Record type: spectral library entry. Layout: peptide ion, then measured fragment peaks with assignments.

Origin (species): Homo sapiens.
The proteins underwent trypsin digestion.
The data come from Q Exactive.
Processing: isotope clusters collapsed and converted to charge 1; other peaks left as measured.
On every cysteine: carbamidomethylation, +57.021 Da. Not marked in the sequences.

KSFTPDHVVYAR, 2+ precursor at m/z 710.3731
mz=101.1073 | rel=3 | assignment=a_1
mz=110.0714 | rel=2 | assignment=immonium H
mz=120.0803 | rel=3 | assignment=immonium F
mz=126.0546 | rel=5
mz=129.1018 | rel=21
mz=130.0858 | rel=2
mz=136.0751 | rel=3 | assignment=immonium Y
mz=138.0544 | rel=12
mz=144.0650 | rel=2
mz=147.1120 | rel=3
mz=158.0917 | rel=1 | assignment=y_1-NH3
mz=167.1165 | rel=1
mz=168.0645 | rel=5
mz=171.1126 | rel=1
mz=175.1181 | rel=11 | assignment=y_1
mz=185.1270 | rel=3
mz=186.0756 | rel=2
mz=198.1229 | rel=3 | assignment=b_2-H2O
mz=204.0855 | rel=7
mz=207.1122 | rel=2 | assignment=internal SF-CO
mz=216.1335 | rel=3 | assignment=b_2
mz=221.1280 | rel=1
mz=231.1490 | rel=1
mz=235.1078 | rel=2 | assignment=internal SF
mz=246.1565 | rel=1 | assignment=y_2
mz=247.1105 | rel=1
mz=336.1551 | rel=1 | assignment=internal SFT
mz=363.2030 | rel=2 | assignment=b_3
mz=409.2173 | rel=6 | assignment=y_3
mz=428.2285 | rel=3
mz=429.2201 | rel=2
mz=436.2538 | rel=2 | assignment=a_4
mz=446.2383 | rel=15 | assignment=b_4-H2O
mz=449.2152 | rel=1 | assignment=internal PDHV
mz=464.2487 | rel=8 | assignment=b_4
mz=506.2622 | rel=2 | assignment=b_9²⁺
mz=508.2854 | rel=5 | assignment=y_4
mz=546.7602 | rel=2
mz=548.2831 | rel=1 | assignment=internal PDHVV
mz=607.3555 | rel=5 | assignment=y_5
mz=611.3120 | rel=2
mz=645.3358 | rel=1
mz=647.3433 | rel=3
mz=676.3292 | rel=3 | assignment=b_6
mz=692.3550 | rel=2
mz=744.4148 | rel=13 | assignment=y_6
mz=859.4420 | rel=2 | assignment=y_7
mz=912.4547 | rel=3 | assignment=b_8
mz=938.4805 | rel=3 | assignment=y_8-H2O
mz=939.4705 | rel=1 | assignment=y_8-NH3
mz=956.4902 | rel=100 | assignment=y_8
mz=1011.5237 | rel=2 | assignment=b_9
mz=1012.5049 | rel=2
mz=1057.5383 | rel=26 | assignment=y_9
mz=1146.5087 | rel=2
mz=1156.5176 | rel=2
mz=1186.5968 | rel=5 | assignment=y_10-H2O
mz=1204.6062 | rel=19 | assignment=y_10
mz=1245.6190 | rel=2 | assignment=b_11
mz=1273.6320 | rel=7 | assignment=y_11-H2O
mz=1291.6377 | rel=29 | assignment=y_11
mz=1375.7104 | rel=4
mz=1401.7205 | rel=18
mz=1419.7377 | rel=65 | assignment=p
Estimated confidence: 0.99